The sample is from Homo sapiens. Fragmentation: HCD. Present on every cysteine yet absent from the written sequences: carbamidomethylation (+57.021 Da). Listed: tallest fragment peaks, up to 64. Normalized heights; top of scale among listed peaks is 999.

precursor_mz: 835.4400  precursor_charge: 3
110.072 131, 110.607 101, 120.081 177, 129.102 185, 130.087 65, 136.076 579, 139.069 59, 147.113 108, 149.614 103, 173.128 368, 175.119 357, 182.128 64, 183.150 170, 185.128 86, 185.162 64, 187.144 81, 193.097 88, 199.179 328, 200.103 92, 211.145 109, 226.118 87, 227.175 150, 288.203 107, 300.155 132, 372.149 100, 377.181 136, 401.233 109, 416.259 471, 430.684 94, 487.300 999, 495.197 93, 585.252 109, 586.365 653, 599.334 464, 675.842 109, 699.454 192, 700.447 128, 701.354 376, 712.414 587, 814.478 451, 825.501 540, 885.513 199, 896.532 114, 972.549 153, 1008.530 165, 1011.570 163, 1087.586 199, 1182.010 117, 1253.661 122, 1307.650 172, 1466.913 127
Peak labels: 175.119 y1 +R, 288.203 y2 +L, 416.259 y3 +Q, 487.300 y4 +A, 586.365 y5 +V, 699.454 y6 +L, 814.478 y7 +D, 885.513 y8 +A, 972.549 y9 +S, 1087.586 y10 +D, 1307.650 y12 +GY, 401.233 b3 +RML, 599.334 b5 +PT, 712.414 b6 +I, 825.501 b7 +I, 896.532 b8 +A, 1011.570 b9 +D, 1253.661 b12 +NAG, 183.150 int LP-CO, 185.128 int IA, 199.179 int II-CO, 200.103 int AQ, 211.145 int LP, 227.175 int II, 300.155 int IAD, 372.149 int ADNA, 136.076 immonium Y
Possible peptides:
* RMLPTIIADNAGYDSADLVAQLR as its M+1 isotope (confidence 0.90)
Mods: none; Calculated monoisotopic mass: 2502.2901 Da; Share of listed intensity explained: 71%; Bonds covered: 18 of 22; Protein: T-complex protein 1 subunit beta (CCT2, P78371); Measured neutral mass: 2503.298 Da (M+1 peak); Residues whose order the peaks leave open: R1-L3, P4-T5, N10-A11